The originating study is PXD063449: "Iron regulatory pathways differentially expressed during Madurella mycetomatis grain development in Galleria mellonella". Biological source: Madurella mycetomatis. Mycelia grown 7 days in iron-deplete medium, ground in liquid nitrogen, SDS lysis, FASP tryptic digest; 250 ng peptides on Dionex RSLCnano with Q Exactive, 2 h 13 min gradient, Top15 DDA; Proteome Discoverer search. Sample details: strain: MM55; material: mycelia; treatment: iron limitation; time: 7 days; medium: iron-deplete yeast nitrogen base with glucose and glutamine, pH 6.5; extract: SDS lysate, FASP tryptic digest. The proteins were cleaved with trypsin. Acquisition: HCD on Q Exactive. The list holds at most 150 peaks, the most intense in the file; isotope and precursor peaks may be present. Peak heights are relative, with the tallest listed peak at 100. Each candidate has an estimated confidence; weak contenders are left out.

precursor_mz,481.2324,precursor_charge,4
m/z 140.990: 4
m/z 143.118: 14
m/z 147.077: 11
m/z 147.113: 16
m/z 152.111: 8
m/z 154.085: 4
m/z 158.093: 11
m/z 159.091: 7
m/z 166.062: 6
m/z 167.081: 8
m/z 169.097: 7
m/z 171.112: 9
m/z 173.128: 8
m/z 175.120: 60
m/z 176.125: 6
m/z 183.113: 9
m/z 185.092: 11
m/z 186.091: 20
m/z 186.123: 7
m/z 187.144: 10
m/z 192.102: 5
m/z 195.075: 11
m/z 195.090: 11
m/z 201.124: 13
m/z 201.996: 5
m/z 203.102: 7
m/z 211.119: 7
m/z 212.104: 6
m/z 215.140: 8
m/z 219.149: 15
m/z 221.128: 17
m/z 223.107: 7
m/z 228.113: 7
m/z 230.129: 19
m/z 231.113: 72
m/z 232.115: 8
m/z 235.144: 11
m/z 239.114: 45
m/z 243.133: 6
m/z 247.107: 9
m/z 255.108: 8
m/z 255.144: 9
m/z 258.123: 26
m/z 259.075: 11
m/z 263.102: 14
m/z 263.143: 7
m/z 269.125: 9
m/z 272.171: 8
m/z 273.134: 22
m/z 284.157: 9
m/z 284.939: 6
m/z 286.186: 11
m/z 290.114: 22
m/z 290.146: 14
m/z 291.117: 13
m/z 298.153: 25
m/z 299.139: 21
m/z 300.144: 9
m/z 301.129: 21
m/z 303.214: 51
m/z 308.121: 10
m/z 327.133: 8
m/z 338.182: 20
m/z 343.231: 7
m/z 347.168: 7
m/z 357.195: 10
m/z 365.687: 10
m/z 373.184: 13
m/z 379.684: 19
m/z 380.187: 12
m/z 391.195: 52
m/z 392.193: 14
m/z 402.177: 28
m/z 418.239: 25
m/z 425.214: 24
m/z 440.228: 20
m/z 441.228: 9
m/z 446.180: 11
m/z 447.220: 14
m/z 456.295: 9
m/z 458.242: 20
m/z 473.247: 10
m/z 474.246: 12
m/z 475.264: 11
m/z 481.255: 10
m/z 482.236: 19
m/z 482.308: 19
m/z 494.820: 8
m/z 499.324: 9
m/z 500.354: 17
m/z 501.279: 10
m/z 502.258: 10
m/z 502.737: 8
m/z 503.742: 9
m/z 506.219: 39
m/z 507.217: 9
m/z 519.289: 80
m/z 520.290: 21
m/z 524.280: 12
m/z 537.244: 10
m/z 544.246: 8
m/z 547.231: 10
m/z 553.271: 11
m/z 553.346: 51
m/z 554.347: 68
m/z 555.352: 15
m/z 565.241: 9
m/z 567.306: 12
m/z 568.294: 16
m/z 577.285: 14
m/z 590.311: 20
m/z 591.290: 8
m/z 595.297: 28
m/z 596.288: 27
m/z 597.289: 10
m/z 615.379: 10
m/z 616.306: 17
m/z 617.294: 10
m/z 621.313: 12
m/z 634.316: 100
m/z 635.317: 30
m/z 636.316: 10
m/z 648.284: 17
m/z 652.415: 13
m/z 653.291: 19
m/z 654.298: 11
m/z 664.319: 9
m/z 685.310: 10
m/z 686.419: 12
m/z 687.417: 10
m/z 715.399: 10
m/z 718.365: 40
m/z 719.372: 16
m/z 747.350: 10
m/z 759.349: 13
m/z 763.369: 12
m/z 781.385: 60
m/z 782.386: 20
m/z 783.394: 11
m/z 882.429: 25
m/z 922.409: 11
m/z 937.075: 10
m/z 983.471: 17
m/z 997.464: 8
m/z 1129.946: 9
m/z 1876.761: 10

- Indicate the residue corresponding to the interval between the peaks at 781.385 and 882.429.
  The match is threonine (T): gap 101.044, residue mass 101.048.

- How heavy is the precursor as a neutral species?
  The value is 1920.900 Da, the product of (m/z − 1.00728) and 4.

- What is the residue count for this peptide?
  Length: 15 residues.

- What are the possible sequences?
  - QFVTHYYTTFDTDRK	99%

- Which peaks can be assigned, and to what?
  y1 147.113 | y2 303.214 | y2^2+ 152.111 | y3 418.239 | y4 519.289 | y5 634.316 | y6 781.385 | y6^2+ 391.195 | y7 882.429 | y8 983.471 | y2-NH3 286.186 | y4-H2O 501.279 | y4-NH3 502.258 | y5-H2O 616.306 | y5-NH3 617.294 | y6-H2O 763.369 | b2-H2O 258.123 | b3-H2O 357.195 | b4-H2O 458.242 | b5-H2O 595.297 | b5-NH3 596.288 | b5-H2O^2+ 298.153 | b6-NH3 759.349 | b6-H2O^2+ 379.684 | b7-NH3 922.409 | int. VTH 338.182 | int. TDR 373.184 | int. THY 402.177 | int. THYY 565.241 | b6-H2O^2+ 13C 380.187 | y4 13C 520.290 | b5-NH3 13C 597.289 | y5 13C 635.317 | y5 13C2 636.316 | y6 13C 782.386 | y6 13C2 783.394

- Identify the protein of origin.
  Nuclear transport factor 2 (MMYC01_207688, A0A175VX50), residues 10 to 24.